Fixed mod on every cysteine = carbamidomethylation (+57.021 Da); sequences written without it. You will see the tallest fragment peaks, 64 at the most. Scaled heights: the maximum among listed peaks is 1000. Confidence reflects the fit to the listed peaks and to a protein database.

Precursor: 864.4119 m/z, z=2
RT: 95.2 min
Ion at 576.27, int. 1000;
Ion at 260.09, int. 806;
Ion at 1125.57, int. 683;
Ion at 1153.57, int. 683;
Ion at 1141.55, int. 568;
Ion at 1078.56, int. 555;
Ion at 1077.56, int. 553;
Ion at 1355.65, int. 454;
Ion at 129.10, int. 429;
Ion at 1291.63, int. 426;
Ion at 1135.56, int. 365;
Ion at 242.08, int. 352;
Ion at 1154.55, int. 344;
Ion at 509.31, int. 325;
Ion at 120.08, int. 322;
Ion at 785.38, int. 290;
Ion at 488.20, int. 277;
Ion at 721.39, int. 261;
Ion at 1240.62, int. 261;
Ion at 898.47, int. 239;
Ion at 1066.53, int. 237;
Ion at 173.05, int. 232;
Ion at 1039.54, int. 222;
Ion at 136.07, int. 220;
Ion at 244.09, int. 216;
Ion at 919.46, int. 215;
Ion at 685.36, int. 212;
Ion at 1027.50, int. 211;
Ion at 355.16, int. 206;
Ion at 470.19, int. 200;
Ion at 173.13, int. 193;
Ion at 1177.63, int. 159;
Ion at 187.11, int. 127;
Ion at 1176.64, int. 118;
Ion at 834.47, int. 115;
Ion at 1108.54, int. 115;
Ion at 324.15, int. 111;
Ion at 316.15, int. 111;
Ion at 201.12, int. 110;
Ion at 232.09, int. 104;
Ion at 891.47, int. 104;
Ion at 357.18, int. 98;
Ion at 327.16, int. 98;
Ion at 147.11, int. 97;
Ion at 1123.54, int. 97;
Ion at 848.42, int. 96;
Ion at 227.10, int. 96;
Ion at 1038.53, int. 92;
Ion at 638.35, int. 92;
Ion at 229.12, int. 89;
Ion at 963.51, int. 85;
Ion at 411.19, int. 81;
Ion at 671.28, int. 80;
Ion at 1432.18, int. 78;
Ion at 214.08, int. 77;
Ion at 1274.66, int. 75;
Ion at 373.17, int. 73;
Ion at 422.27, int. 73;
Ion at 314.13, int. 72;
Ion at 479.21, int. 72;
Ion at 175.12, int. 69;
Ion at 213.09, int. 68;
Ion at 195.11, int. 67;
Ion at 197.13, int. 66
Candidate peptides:
1. DGSIDVNEIM[+15.9949]ESFKK (0.99)
Elemental formula: C73H118N18O28S; Monoisotopic mass: 1726.8084 Da; Bonds covered: 12 of 14; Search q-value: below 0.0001; Protein: SLC25A23S (MEDL_18831, A0A8S3RCR9)
Fragment ions:
Ion at 576.27, int. 1000 <?>;
Ion at 260.09, int. 806 <b3>;
Ion at 1125.57, int. 683 <?>;
Ion at 1153.57, int. 683 <?>;
Ion at 1141.55, int. 568 <y9>;
Ion at 1078.56, int. 555 <y9-CH4SO isotope>;
Ion at 1077.56, int. 553 <y9-CH4SO>;
Ion at 1355.65, int. 454 <y11>;
Ion at 129.10, int. 429 <y1-H2O>;
Ion at 1291.63, int. 426 <?>;
Ion at 1135.56, int. 365 <?>;
Ion at 242.08, int. 352 <b3-H2O>;
Ion at 1154.55, int. 344 <?>;
Ion at 509.31, int. 325 <y4>;
Ion at 120.08, int. 322 <imm(F)>;
Ion at 785.38, int. 290 <y6>;
Ion at 488.20, int. 277 <b5>;
Ion at 721.39, int. 261 <y6-CH4SO>;
Ion at 1240.62, int. 261 <y10>;
Ion at 898.47, int. 239 <y7>;
Ion at 1066.53, int. 237 <?>;
Ion at 173.05, int. 232 <b2>;
Ion at 1039.54, int. 222 <?>;
Ion at 136.07, int. 220 <?>;
Ion at 244.09, int. 216 <?>;
Ion at 919.46, int. 215 <?>;
Ion at 685.36, int. 212 <?>;
Ion at 1027.50, int. 211 <y8>;
Ion at 355.16, int. 206 <b4-H2O>;
Ion at 470.19, int. 200 <b5-H2O>;
Ion at 173.13, int. 193 <?>;
Ion at 1177.63, int. 159 <?>;
Ion at 187.11, int. 127 <?>;
Ion at 1176.64, int. 118 <?>;
Ion at 834.47, int. 115 <y7-CH4SO>;
Ion at 1108.54, int. 115 <?>;
Ion at 324.15, int. 111 <?>;
Ion at 316.15, int. 111 <int. SID>;
Ion at 201.12, int. 110 <?>;
Ion at 232.09, int. 104 <a3>;
Ion at 891.47, int. 104 <?>;
Ion at 357.18, int. 98 <int. NEI>;
Ion at 327.16, int. 98 <?>;
Ion at 147.11, int. 97 <y1>;
Ion at 1123.54, int. 97 <y9-H2O>;
Ion at 848.42, int. 96 <?>;
Ion at 227.10, int. 96 <?>;
Ion at 1038.53, int. 92 <?>;
Ion at 638.35, int. 92 <y5>;
Ion at 229.12, int. 89 <?>;
Ion at 963.51, int. 85 <y8-CH4SO>;
Ion at 411.19, int. 81 <?>;
Ion at 671.28, int. 80 <?>;
Ion at 1432.18, int. 78 <?>;
Ion at 214.08, int. 77 <?>;
Ion at 1274.66, int. 75 <?>;
Ion at 373.17, int. 73 <b4>;
Ion at 422.27, int. 73 <y3>;
Ion at 314.13, int. 72 <?>;
Ion at 479.21, int. 72 <?>;
Ion at 175.12, int. 69 <?>;
Ion at 213.09, int. 68 <?>;
Ion at 195.11, int. 67 <?>;
Ion at 197.13, int. 66 <?>

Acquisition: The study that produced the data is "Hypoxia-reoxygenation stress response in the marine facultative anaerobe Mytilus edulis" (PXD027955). Species of origin: Mytilus edulis. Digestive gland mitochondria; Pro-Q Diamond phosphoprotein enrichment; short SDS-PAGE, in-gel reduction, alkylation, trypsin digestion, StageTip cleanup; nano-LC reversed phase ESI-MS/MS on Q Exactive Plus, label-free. The sample: material: digestive gland mitochondria; extract: phosphoprotein enrichment; treatment: normoxic control. Peptides were generated by digestion with trypsin.